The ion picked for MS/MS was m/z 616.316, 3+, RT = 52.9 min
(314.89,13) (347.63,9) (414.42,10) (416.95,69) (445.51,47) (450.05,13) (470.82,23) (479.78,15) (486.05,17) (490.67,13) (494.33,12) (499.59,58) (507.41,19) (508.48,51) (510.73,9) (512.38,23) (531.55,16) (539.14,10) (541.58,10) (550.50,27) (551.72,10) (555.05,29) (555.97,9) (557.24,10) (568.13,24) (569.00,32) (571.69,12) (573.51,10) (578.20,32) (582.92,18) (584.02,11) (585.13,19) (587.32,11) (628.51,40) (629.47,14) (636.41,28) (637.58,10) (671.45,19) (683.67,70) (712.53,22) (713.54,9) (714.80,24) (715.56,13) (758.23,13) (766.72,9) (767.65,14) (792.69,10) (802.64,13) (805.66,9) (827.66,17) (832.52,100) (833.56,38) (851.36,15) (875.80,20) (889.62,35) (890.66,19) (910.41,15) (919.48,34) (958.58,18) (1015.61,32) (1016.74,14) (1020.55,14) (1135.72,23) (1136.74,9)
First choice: RLGGQTVDMGPVESSSVK - 99%
Mods: none
Molecular formula: C76H131N23O28S
Calculated monoisotopic mass: 1845.9255 Da
Bonds covered: 9 of 17
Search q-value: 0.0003
From protein: Aspartate carbamoyltransferase (pyrB, A0A558G866)
Precursor neutral mass: 1845.926 Da
Residues the ladder does not order: R1-Q5, T6-V7, P11-V12, S16-V17
Explained peaks: b8++ at 414.42 | y8++ at 416.95 | y9++ at 445.51 | b9++ at 479.78 | b10-H2O++ at 499.59 | y5 at 507.41 | b10++ at 508.48 | b5 at 512.38 | y6 at 636.41 | y6 13C at 637.58 | b7 at 712.53 | b7 13C at 713.54 | b15++ at 758.23 | b8 at 827.66 | y8 at 832.52 | y8 13C at 833.56 | b17++ at 851.36 | y9 at 889.62 | y9 13C at 890.66 | b9 at 958.58 | b10 at 1015.61 | b10 13C at 1016.74 | y10 at 1020.55 | y11 at 1135.72 | y11 13C at 1136.74

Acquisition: Organism of origin: Haloferax volcanii. Digestion enzyme: trypsin. Note that the data were acquired on LTQ Orbitrap Velos with CID fragmentation. The fragment scans are low resolution (about ±0.5 m/z).